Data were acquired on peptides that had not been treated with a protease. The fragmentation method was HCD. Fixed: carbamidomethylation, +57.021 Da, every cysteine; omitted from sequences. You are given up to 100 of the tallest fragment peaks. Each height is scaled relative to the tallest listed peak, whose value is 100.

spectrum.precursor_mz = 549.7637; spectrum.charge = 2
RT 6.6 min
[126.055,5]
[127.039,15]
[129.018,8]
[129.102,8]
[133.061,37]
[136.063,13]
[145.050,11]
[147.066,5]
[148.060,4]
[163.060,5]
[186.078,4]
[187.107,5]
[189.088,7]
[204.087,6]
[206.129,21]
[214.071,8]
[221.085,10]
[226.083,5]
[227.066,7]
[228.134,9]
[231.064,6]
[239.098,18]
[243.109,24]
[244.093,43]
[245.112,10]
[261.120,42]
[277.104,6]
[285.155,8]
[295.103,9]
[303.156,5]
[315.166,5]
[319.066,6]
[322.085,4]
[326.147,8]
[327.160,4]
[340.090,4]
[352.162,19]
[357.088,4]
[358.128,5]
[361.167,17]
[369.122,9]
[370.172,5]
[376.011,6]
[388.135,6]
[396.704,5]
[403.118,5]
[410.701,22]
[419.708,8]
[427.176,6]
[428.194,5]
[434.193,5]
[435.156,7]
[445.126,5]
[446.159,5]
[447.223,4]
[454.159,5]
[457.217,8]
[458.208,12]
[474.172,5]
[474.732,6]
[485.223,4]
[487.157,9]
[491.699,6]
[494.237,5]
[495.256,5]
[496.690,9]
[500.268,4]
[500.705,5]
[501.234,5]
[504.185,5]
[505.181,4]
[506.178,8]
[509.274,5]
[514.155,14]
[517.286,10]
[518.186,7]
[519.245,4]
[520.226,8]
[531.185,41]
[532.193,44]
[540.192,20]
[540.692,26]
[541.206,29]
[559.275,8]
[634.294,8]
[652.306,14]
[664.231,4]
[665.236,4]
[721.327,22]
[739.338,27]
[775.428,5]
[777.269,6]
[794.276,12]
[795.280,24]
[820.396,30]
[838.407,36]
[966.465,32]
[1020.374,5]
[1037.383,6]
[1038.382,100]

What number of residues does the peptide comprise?
11 amino acid residues.

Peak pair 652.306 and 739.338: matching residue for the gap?
That is a gap of 87.032, so it matches serine (S) (residue mass 87.032).

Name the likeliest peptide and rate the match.
- THSPAGTSVQN - 99%

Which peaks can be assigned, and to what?
133.06,y1
243.11,y2-H2O
244.09,y2-NH3
261.12,y2
315.17,SVQ internal
326.15,b3
361.17,b8-H2O 2+
370.17,b8 2+
410.70,b9-H2O 2+
419.71,b9 2+
447.22,y4
474.73,b10-H2O 2+
494.24,b5
634.29,b7-H2O
652.31,b7
721.33,b8-H2O
739.34,b8
820.40,b9-H2O
838.41,b9
966.47,b10